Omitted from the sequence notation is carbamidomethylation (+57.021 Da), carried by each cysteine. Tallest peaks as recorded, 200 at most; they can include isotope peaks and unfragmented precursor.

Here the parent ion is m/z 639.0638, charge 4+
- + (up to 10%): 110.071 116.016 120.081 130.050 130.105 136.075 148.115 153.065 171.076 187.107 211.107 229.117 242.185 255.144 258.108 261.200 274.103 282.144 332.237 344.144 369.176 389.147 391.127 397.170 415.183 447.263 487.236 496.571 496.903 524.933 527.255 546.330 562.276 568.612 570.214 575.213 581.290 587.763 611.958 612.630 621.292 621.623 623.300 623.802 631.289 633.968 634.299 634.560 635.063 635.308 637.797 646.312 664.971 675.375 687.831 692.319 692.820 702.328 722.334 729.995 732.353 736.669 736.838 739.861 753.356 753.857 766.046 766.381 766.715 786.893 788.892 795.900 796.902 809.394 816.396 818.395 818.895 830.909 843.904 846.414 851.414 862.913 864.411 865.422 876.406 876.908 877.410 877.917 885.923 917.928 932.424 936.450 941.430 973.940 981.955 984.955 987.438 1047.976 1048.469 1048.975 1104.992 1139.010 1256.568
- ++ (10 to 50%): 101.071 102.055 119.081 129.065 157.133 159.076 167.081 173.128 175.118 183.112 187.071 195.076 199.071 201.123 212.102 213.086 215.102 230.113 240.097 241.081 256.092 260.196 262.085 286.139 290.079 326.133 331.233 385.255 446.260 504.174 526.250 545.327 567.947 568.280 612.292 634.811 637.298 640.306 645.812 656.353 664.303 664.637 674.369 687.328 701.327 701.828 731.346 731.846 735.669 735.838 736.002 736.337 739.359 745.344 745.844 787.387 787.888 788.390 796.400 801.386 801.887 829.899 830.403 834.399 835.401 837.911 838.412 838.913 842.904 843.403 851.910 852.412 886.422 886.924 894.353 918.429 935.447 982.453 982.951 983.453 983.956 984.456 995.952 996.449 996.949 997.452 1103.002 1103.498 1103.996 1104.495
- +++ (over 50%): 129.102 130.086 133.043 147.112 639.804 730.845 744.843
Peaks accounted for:
147.11 y1 +K
260.20 y2 +L
331.23 y3 +A
446.26 y4 +D
545.33 y5 +V
674.37 y6 +E
834.40 y7 +C
935.45 y8 +T
766.05 y19+++
258.11 b2 +QE
645.81 b10++
753.36 b12++ +QS
129.10 y1-H2O
130.09 y1-NH3
242.19 y2-H2O
656.35 y6-H2O
816.40 y7-H2O
240.10 b2-H2O
241.08 b2-NH3
570.21 b5-H2O
587.76 b9-NH3++
637.30 b10-NH3++
701.33 b11-NH3++
744.84 b12-NH3++
801.39 b13-NH3++
851.41 b14-H2O++
851.91 b14-NH3++
995.95 b16-H2O++
996.45 b16-NH3++
1103.00 b18-H2O++
1103.50 b18-NH3++
1139.01 b19-NH3++
101.07 a1
230.11 a2
634.56 precursor-H2O++++
634.81 precursor-NH3++++
286.14 internal-VDA
326.13 internal-EVD-H2O
344.14 internal-EVD
389.15 internal-CEV
391.13 internal-TCE
415.18 internal-EVDA
504.17 internal-CEVD
102.06 immonium E
133.04 immonium C(cam)
136.08 immonium Y
130.11 y1-H2O 13C
148.12 y1 13C
261.20 y2 13C
332.24 y3 13C
447.26 y4 13C
546.33 y5 13C
635.06 precursor-NH3++++ 13C
635.31 precursor-NH3++++ 13C2
637.80 b10-NH3++ 13C
646.31 b10++ 13C
675.38 y6 13C
701.83 b11-NH3++ 13C
702.33 b11-NH3++ 13C2
745.34 b12-NH3++ 13C
745.84 b12-NH3++ 13C2
753.86 b12++ 13C
766.38 y19+++ 13C
766.72 y19+++ 13C2
801.89 b13-NH3++ 13C
835.40 y7 13C
852.41 b14-NH3++ 13C
936.45 y8 13C
996.95 b16-NH3++ 13C
997.45 b16-NH3++ 13C2
1104.00 b18-NH3++ 13C
1104.50 b18-NH3++ 13C2
1104.99 b18-NH3++ 13C3
Rank 1: QESNEYRRQVQSLTCEVDALK - almost certain
Mods: only the fixed ones; Elemental formula: C105H173N33O39S; Theoretical neutral mass: 2552.2289 Da; Bond coverage: 11 of 20; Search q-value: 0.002; Order not shown by the fragments: Q1-E2, S3-V10, Q11-S12

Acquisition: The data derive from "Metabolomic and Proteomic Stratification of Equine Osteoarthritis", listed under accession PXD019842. Sample organism: Equus caballus. Recorded for this sample: material: synovial fluid; extract: ProteoMiner depleted. The digesting enzyme was trypsin. Instrument used: Q Exactive.